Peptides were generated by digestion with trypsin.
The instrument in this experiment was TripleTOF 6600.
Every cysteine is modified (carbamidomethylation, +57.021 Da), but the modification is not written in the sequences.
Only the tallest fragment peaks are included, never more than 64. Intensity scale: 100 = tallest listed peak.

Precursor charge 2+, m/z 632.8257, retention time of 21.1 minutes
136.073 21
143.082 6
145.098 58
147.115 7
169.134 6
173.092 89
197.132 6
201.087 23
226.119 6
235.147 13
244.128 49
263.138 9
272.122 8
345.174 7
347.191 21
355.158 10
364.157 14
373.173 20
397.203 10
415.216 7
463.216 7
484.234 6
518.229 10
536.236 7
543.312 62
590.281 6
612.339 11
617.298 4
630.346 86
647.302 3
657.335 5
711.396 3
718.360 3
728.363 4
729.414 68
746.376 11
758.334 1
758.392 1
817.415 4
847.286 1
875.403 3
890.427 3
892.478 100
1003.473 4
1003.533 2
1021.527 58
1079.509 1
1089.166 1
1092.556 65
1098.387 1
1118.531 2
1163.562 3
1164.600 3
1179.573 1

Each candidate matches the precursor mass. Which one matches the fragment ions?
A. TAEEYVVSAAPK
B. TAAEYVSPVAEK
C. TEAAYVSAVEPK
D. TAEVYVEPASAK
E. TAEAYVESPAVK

Option B, TAAEYVSPVAEK.

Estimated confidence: high
Peak annotations:
892.478: y8
173.092: b2
630.346: y6
729.414: y7
1092.556: y10
543.312: y5
145.098: a2
1021.527: y9
244.128: b3
201.087: internal AE
347.191: y3
136.073: Imm-Y
373.173: b4
612.339: y6-H2O
355.158: b4-H2O
518.229: b5-H2O
263.138: internal YV
272.122: internal AAE
536.236: b5
147.115: y1
345.174: a4
463.216: internal AEYV
143.082: internal AA
226.119: b3-H2O
617.298: b6-H2O
711.396: y7-H2O
1118.531: b11